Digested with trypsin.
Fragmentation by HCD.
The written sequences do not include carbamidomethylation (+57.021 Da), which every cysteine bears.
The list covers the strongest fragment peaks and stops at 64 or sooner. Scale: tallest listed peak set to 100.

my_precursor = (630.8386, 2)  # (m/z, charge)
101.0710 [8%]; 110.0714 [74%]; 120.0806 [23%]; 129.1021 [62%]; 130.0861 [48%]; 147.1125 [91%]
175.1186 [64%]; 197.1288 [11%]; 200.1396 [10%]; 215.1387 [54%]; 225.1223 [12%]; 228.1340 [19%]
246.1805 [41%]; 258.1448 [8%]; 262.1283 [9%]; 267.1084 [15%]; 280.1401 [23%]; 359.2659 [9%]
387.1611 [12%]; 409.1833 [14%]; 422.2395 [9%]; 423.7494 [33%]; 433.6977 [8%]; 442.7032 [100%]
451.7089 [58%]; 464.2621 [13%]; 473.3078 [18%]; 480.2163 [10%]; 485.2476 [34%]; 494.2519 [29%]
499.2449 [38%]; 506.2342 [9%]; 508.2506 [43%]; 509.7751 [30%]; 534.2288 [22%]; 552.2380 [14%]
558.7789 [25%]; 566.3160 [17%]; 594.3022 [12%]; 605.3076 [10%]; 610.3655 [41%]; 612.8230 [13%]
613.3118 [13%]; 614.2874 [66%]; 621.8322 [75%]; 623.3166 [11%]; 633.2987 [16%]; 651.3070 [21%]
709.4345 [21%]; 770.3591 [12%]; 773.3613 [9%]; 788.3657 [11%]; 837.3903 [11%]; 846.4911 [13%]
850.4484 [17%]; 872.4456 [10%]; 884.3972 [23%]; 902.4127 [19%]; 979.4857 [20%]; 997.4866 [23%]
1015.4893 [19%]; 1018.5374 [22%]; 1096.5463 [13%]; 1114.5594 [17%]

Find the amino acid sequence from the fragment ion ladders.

Since the precursor at m/z 630.8386 has charge 2+, its neutral mass is 1259.663 Da.

y series from the C-terminal end, starting value H2O + H+ (19.018):
y1 147.1125: +128.0947 = K
y2 246.1805: +99.0680 = V
y3 359.2659: +113.0854 = L/I
y4 473.3078: +114.0419 = N
y5 610.3655: +137.0577 = H
y6 709.4345: +99.0690 = V
y7 846.4911: +137.0566 = H
y9 1018.5374: +172.0463 = a gap that may be D + G (this step gives no order)
From the last y ion up to MH+: 242.13 = a gap that may be E + L/I, or K + N (this step gives no order)

Reading from the N-terminal end, the b series starts at a proton (1.007):
b? 552.2380: +551.2307 = a gap (residues unknown)
b? 651.3070: +99.0690 = V
b? 788.3657: +137.0587 = H
b? 902.4127: +114.0470 = N
b? 1015.4893: +113.0766 = L/I
b? 1114.5594: +99.0701 = V
Between the last b ion and the whole peptide (MH+ - H2O): 128.10 = K

Result: [gap 242.13][gap 172.0463]HVHNLVK, incomplete where a mass is shown. Read L as L or I.

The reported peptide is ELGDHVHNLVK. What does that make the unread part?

242.13 = EL (calculated 242.127)
172.0463 = GD (calculated 172.048)
The peptide's calculated mass is 1259.662 Da.

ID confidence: 99%
Peak annotations: 110.0714 -> immonium H; 129.1021 -> y(1)-H2O; 130.0861 -> y(1)-NH3; 147.1125 -> y(1); 200.1396 -> internal NL-CO; 215.1387 -> a(2); 225.1223 -> b(2)-H2O; 228.1340 -> internal NL; 246.1805 -> y(2); 359.2659 -> y(3); 409.1833 -> internal GDHV; 423.7494 -> y(7)++; 442.7032 -> b(8)-H2O++; 451.7089 -> b(8)++; 464.2621 -> internal VHNL; 473.3078 -> y(4); 499.2449 -> b(9)-H2O++; 508.2506 -> b(9)++; 509.7751 -> y(9)++; 534.2288 -> b(5)-H2O; 552.2380 -> b(5); 566.3160 -> y(10)++; 610.3655 -> y(5); 621.8322 -> parent-H2O++; 623.3166 -> a(6); 633.2987 -> b(6)-H2O; 651.3070 -> b(6); 709.4345 -> y(6); 770.3591 -> b(7)-H2O; 788.3657 -> b(7); 846.4911 -> y(7); 884.3972 -> b(8)-H2O; 902.4127 -> b(8); 997.4866 -> b(9)-H2O; 1015.4893 -> b(9); 1018.5374 -> y(9); 1096.5463 -> b(10)-H2O; 1114.5594 -> b(10)